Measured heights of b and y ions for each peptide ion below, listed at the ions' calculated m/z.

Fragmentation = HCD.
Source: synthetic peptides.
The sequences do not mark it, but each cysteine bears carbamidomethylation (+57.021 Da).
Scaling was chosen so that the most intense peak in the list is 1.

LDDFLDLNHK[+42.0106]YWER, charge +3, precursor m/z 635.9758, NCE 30
175.119;0.12[y1] 229.118;0.38[b2]
304.162;0.06[y2] 344.145;0.29[b3]
480.738;0.10[y6++] 490.241;0.13[y3]
491.214;0.11[b4] 537.759;0.10[y7++]
594.301;0.21[y8++] 604.298;0.02[b5]
651.815;0.48[y9++] 653.304;0.23[y4]
708.357;0.61[y10++] 719.325;0.03[b6]
781.891;0.41[y11++] 823.410;0.22[y5]
839.405;1.00[y12++] 896.918;0.90[y13++]
960.469;0.20[y6] 1074.512;0.19[y7]
1187.596;0.07[y8] 1302.623;0.14[y9]
1415.707;0.03[y10]

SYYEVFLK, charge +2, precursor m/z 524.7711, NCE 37
147.113;0.75[y1] 251.103;0.51[b2]
260.197;1.00[y2] 407.265;0.93[y3]
414.166;0.04[b3] 506.334;0.52[y4]
543.209;0.02[b4] 635.376;0.35[y5]
798.440;0.66[y6] 961.503;0.02[y7]

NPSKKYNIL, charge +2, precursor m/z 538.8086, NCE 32
132.102;0.18[y1] 212.103;0.16[b2]
245.186;0.11[y2] 299.135;0.02[b3]
359.698;0.05[b6++] 427.230;0.08[b4]
433.261;0.09[y7++] 473.261;0.19[b8++]
481.787;1.00[y8++] 522.292;0.02[y4]
555.325;0.03[b5] 650.387;0.14[y5]
718.388;0.15[b6] 778.482;0.14[y6]
832.431;0.14[b7] 865.514;0.27[y7]
945.515;0.03[b8]

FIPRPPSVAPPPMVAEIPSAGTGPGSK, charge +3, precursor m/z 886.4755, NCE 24
261.160;0.04[b2] 388.219;0.02[y4]
429.719;0.10[y10++] 445.241;0.02[y5]
483.282;0.02[b9++] 486.261;0.03[y11++]
514.314;0.03[b4] 531.808;0.05[b10++]
580.335;0.07[b11++] 603.310;0.04[y7]
628.861;0.03[b12++] 674.347;0.02[y8]
694.381;0.06[b13++] 743.916;0.13[b14++]
749.882;0.01[y16++] 761.379;0.03[y9]
779.434;0.14[b15++] 798.409;0.11[y17++]
843.955;0.38[b16++] 846.935;0.61[y18++]
858.432;1.00[y10] 882.453;0.02[y19++]
894.520;0.04[b8] 900.497;0.22[b17++]
965.557;0.53[b9] 971.516;0.10[y11]
1062.609;0.05[b10] 1100.558;0.08[y12]
1171.595;0.08[y13] 1199.133;0.05[y25++]
1270.664;0.02[y14] 1387.755;0.02[b13]
1486.824;0.01[b14] 1498.757;0.03[y16]
1595.810;0.02[y17] 1799.988;0.02[b17]

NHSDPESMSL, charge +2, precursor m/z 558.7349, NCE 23
132.102;0.33[y1] 219.134;1.00[y2]
252.109;0.10[b2] 350.174;0.08[y3]
384.151;0.13[b7++] 449.672;0.11[b8++]
454.168;0.17[b4] 493.188;0.45[b9++]
680.263;0.26[b6] 767.295;0.58[b7]
898.336;0.97[b8] 985.368;0.32[b9]

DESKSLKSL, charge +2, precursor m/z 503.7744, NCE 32
132.102;0.40[y1] 219.134;1.00[y2]
245.077;0.60[b2] 332.109;0.10[b3]
338.224;0.06[y6++] 347.229;0.30[y3]
381.740;0.48[y7++] 394.711;0.06[b7++]
438.227;0.51[b8++] 446.261;0.13[y8++]
460.204;0.13[b4] 460.313;0.07[y4]
547.236;0.22[b5] 547.345;0.36[y5]
660.320;0.29[b6] 675.440;0.23[y6]
762.472;0.54[y7] 788.415;0.29[b7]
875.447;0.08[b8]

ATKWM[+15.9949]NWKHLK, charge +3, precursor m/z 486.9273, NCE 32
147.113;0.54[y1] 173.092;0.30[b2]
199.132;0.02[y3++] 260.197;0.41[y2]
263.179;0.01[y4++] 301.187;0.04[b3]
356.219;0.05[y5++] 397.256;0.52[y3]
413.240;0.05[y6++] 486.758;0.19[y7++]
487.266;0.44[b4] 525.351;0.26[y4]
579.797;1.00[y8++] 600.293;0.04[b9++]
643.845;0.66[y9++] 656.835;0.08[b10++]
694.369;0.26[y10++] 711.430;0.11[y5]
748.345;0.04[b6] 825.473;0.19[y6]
934.424;0.01[b7] 972.508;0.08[y7]
1062.519;0.03[b8] 1158.588;0.08[y8]

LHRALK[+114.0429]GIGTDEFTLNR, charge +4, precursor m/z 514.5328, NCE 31
175.119;0.09[y1] 201.627;0.01[y3++]
251.150;0.10[b2] 252.150;0.07[y4++]
289.162;0.22[y2] 296.190;0.01[b5++]
325.685;0.04[y5++] 402.246;0.47[y3]
407.251;0.04[b3] 417.259;0.07[b6++]
426.242;0.02[b11+++] 445.770;0.07[b7++]
469.256;0.04[b12+++] 478.288;0.04[b4]
498.243;0.01[y8++] 502.312;0.14[b8++]
503.294;1.00[y4] 518.279;0.03[b13+++]
530.822;0.08[b9++] 551.962;0.02[b14+++]
581.346;0.09[b10++] 591.373;0.11[b5]
638.860;0.34[b11++] 650.362;0.35[y5]
703.381;0.46[b12++] 776.915;0.07[b13++]
779.405;0.05[y6] 827.439;0.02[b14++]
890.532;0.04[b7] 894.432;0.02[y7]
1003.616;0.05[b8] 1060.637;0.01[b9]

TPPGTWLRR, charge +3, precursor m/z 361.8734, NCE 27
175.119;0.06[y1] 199.108;0.04[b2]
366.219;0.01[y5++] 394.730;0.06[y6++]
443.256;1.00[y7++] 491.783;0.07[y8++]